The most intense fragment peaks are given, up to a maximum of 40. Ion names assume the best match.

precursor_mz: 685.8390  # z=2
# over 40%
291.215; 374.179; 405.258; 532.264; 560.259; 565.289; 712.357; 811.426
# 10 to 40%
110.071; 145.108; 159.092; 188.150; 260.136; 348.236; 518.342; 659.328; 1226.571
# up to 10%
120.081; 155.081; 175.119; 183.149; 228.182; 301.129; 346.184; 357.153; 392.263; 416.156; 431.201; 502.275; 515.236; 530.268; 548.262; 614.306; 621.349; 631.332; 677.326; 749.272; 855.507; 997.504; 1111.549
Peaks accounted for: 291.215 is y1, 348.236 is y2, 405.258 is y3, 565.289 is y4, 712.357 is y5, 811.426 is y6, 997.504 is y7, 1111.549 is y8, 260.136 is b1, 374.179 is b2, 560.259 is b3, 659.328 is b4, 548.262 is y4-17, 357.153 is b2-17, 346.184 is a2, 532.264 is a3, 631.332 is a4, 677.326 is precursor-17^2, 301.129 is int NW, 120.081 is immonium F, 159.092 is immonium W, 145.108 is intact tag
Putative peptide: (+144.10)-DNWVFC(+57.02)GGK(+144.10) (0.99)
Mods: an iTRAQ 4-plex tag on the N-terminus, carbamidomethylation on C6 and an iTRAQ 4-plex tag on K9
Intensity explained: 84%
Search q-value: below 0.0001
Order taken from the database: none

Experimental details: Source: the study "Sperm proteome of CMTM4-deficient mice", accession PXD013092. The sample analysed here came from Mus musculus. Experimental condition: material: sperm; itraq mix: Cmtm4 knockout and wild type. Proteins were digested with trypsin. Instrument of acquisition: Q Exactive.